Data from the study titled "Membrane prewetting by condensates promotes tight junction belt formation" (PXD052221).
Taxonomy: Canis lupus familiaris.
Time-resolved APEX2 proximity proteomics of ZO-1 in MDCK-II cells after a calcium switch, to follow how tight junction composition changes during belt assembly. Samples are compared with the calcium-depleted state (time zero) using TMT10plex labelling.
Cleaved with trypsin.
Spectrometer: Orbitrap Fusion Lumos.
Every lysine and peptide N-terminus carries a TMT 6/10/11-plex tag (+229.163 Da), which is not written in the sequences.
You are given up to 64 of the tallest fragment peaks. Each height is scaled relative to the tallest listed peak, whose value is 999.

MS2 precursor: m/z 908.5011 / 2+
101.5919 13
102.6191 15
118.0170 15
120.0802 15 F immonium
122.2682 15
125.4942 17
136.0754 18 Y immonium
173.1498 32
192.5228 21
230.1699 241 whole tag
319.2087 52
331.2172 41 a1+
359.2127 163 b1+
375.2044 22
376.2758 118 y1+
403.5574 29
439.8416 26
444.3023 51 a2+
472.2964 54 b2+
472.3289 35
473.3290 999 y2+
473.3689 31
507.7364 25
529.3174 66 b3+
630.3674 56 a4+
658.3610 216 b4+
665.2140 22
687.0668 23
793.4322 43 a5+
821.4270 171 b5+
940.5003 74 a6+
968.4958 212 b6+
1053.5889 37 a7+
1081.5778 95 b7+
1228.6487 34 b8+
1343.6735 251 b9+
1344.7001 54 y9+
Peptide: ELGEYFLFDPK
Posterior probability: 99%
Elemental formula: C82[13C]8H132N14[15N]2O23
Calculated mass: 1814.9860 Da
Mass error: +0.9 ppm
Intensity explained: 88%
Bonds covered: 10 of 10
Neutral mass: 1814.988 Da
Order not shown by the fragments: none